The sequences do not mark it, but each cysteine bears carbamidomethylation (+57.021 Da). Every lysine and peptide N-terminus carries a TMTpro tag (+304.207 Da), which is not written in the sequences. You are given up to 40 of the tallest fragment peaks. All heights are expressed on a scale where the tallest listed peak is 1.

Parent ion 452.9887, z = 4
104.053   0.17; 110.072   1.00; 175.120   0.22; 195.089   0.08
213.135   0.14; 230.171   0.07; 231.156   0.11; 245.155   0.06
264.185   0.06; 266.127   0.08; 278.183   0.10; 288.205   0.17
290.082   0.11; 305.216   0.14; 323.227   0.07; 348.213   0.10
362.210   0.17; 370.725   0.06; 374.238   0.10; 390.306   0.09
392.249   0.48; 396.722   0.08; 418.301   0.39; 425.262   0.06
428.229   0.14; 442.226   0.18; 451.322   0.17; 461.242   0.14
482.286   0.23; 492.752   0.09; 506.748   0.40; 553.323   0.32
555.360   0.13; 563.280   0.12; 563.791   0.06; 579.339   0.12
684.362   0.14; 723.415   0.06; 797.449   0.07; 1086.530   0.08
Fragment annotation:
* 110.07 = imm H
* 392.25 = b1
* 506.75 = b6 2+
* 553.32 = y5
* 482.29 = y4
* 175.12 = y1
* 442.23 = b5 2+
* 104.05 = imm M
* 288.21 = y2
* 362.21 = b4 2+
* 305.22 = cleaved tag
* 213.14 = y3 2+
* 684.36 = y6
* 290.08 = internal CE
* 195.09 = internal GH
* 1086.53 = y9
* 266.13 = internal AGH
* 797.45 = y7
* 425.26 = y3
* 723.42 = b4
Peptide: SPPHCELMAGHLR, probability 99%
Elemental formula: C71[13C]7H126N22[15N]2O21S2
Share of listed intensity explained: 65%
Bond coverage: 10 of 12
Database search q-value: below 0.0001
From protein: Calcium homeostasis endoplasmic reticulum protein (Cherp, Q8CGZ0)
Residues the ladder does not order: P2-H4

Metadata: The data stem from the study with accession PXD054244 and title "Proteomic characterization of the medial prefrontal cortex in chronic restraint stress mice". This sample is of Mus musculus origin. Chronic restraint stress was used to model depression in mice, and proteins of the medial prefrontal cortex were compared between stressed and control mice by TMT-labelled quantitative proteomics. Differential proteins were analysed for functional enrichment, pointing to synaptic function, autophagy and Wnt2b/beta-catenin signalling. Proteins were subjected to digestion with trypsin. Instrument | Orbitrap Fusion Lumos.